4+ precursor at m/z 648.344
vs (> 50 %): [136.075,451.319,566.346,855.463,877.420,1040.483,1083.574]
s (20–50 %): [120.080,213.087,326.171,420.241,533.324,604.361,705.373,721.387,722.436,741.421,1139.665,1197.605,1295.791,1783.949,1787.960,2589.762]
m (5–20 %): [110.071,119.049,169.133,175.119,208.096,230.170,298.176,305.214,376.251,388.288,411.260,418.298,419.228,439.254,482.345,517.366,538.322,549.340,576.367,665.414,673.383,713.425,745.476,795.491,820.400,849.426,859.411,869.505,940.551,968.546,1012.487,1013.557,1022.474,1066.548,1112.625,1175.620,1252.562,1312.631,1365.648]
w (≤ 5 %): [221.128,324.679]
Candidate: [+304.2071]-DLDGN[+0.9840]GYPDLIVGSFGVDK[+304.2071]
How sure: 99%
Modified residues: a TMTpro tag on the N-terminus, deamidation on N5 and a TMTpro tag on K19
Monoisotopic mass: 2589.3459 Da
Protein match: Integrin alpha-5 (Itga5, P11688)
Neutral mass: 2589.347 Da
Order taken from the database: D3-G4, P8-D9, G13-S14
Fragment annotation: 566.346 -> y2 | 877.420 -> b6 | 451.319 -> y1 | 136.075 -> imm Y | 1040.483 -> b7 | 326.171 -> int PDL | 213.087 -> int PD | 120.080 -> imm F | 420.241 -> b1 | 722.436 -> y4 | 533.324 -> b2 | 705.373 -> b4 | 305.214 -> whole tag | 849.426 -> a6 | 1252.562 -> b9 | 1013.557 -> y7 | 1012.487 -> a7 | 820.400 -> b5 | 439.254 -> int PDLI | 1112.625 -> y8 | 665.414 -> y3 | 1022.474 -> b7-H2O | 1365.648 -> b10 | 859.411 -> b6-H2O | 538.322 -> int PDLIV | 869.505 -> y5

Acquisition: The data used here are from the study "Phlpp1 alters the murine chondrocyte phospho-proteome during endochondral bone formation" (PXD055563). Sample organism: Mus musculus. The sample: material: chondrocytes; extract: total protein (unenriched); fraction: 11. Digestion was done with trypsin. Tandem mass spectra were obtained on Orbitrap Fusion Lumos.